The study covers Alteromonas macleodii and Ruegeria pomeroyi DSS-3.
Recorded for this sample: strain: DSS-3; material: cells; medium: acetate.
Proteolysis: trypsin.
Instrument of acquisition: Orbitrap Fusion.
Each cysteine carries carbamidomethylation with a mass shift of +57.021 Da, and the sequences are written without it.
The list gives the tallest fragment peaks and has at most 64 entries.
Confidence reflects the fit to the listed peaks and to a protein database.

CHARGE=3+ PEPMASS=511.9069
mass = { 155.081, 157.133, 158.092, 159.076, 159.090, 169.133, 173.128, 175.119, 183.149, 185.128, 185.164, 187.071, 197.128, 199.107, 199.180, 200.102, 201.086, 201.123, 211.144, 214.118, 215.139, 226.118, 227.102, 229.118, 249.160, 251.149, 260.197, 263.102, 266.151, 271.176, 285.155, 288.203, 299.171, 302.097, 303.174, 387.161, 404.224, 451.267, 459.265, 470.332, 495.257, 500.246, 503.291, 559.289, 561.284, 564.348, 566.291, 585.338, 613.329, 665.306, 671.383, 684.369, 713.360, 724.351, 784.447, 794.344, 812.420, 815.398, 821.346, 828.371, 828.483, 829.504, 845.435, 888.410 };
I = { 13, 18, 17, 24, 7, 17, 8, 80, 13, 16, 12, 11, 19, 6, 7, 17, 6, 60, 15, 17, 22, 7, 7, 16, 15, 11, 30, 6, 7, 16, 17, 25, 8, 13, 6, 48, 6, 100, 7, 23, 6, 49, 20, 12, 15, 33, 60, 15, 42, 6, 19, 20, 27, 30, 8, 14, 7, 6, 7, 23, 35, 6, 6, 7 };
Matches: {"MKDAIM[Oxidation]DFDYLR": "95%"}
Chemical formula: C67H104N16O21S2
Precursor mass error: -1.0 ppm
Bonds covered: 6 of 11
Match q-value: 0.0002
Protein: NADH-quinone oxidoreductase subunit F (nuoF, Q5LPS2)
Neutral mass: 1532.699 Da
Annotation:
y1-NH3	158.092
y1	175.119
y2-NH3	271.176
y2	288.203
y3	451.267
b5	559.289
y4	566.291
y5	713.360
b7	821.346
Apparently also in the isolation window: RDDLIAQYADDLK [z=3] - y2 260.197, b3 387.161, b4 500.246, y5 561.284, b5 613.329, b6 684.369, y6 724.351, b7 812.420